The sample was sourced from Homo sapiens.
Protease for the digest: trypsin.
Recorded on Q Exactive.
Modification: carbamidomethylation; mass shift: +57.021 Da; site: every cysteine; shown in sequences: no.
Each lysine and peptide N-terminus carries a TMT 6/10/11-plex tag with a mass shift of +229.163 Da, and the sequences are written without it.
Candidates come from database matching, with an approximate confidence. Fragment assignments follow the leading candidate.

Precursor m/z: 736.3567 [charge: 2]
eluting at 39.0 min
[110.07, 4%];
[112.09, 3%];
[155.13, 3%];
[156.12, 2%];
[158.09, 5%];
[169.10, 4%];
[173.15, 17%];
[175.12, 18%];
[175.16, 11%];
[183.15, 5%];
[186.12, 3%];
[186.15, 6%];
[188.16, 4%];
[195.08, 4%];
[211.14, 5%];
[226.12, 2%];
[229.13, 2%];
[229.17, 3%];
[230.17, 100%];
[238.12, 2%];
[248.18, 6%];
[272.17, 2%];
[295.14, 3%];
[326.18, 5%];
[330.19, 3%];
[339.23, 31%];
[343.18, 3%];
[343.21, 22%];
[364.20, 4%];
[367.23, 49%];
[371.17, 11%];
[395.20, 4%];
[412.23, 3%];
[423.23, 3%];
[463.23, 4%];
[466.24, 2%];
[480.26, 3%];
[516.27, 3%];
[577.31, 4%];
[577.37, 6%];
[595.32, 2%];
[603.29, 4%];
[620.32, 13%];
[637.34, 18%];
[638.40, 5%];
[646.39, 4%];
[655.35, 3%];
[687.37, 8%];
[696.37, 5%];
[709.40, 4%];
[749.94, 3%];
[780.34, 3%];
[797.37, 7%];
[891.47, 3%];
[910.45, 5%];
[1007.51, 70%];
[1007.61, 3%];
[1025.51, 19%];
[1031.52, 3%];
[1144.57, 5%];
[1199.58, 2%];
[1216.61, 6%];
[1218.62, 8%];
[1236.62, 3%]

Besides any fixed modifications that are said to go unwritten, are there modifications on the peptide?
Yes; phosphorylation on S8.

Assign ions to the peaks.
immonium H (110.07), immonium R-NH3 (112.09), y1-NH3 (158.09), int(PA) (169.10), y1 (175.12), int(PL-CO) (183.15), int(PL) (211.14), int(PGA) (226.12), y2-NH3 (229.13), tag ion (230.17), y3-NH3 (326.18), a1 (339.23), y3 (343.21), b1 (367.23), int(PLC) (371.17), y4-H3PO4 (412.23), b8-H3PO4++ (516.27), b3 (577.37), y7-H3PO4 (637.34), p-H3PO4++ (687.37), y8-H3PO4 (797.37), b6 (891.47), y9-H3PO4 (910.45), y10-H3PO4 (1007.51), b8-H3PO4 (1031.52)

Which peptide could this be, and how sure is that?
HPLCPGAS[Phospho]PAR
Probability: 99%

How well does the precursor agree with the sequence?
m/z (calc) = 736.3576; error = -1.2 ppm.

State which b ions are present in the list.
b1, b3 and b6.

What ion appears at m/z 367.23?
The signal at m/z 367.23 is annotated b1: the first residue (H), charge 1+.

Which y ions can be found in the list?
y1 and y3.